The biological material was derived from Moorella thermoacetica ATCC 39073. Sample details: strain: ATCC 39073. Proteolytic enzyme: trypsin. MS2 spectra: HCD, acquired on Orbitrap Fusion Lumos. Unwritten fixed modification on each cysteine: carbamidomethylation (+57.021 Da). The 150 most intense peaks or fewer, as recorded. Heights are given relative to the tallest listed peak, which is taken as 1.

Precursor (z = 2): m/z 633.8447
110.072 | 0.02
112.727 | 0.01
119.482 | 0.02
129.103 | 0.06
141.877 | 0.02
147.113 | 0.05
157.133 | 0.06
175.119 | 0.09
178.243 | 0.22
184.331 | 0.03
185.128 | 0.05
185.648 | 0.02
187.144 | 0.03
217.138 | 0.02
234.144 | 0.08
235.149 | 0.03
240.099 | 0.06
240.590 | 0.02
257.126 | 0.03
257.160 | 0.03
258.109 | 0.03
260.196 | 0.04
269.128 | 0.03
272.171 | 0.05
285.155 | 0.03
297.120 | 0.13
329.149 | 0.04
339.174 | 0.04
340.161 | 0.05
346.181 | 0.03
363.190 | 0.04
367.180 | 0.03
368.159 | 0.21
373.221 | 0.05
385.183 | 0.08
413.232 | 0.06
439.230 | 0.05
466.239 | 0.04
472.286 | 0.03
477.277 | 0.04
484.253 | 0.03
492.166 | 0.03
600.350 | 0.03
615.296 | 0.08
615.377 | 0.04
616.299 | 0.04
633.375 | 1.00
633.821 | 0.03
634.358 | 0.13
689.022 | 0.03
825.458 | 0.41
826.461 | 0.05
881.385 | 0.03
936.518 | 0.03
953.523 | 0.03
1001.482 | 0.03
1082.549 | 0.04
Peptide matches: {"IAEQPQQVTPR": "99%"}
Formula: C54H91N17O18
Calculated monoisotopic mass: 1265.6728 Da
Explained intensity: 23%
Precursor neutral mass: 1265.675 Da
Order not shown by the fragments: I1-A2, P5-Q6
Fragment assignments:
- a2, 157.13
- y1, 175.12
- b2, 185.13
- y2, 272.17
- y3, 373.22
- y7++, 413.23
- y4, 472.29
- y5, 600.35
- y7, 825.46
- y7 iso1, 826.46
- y8, 953.52
- y9, 1082.55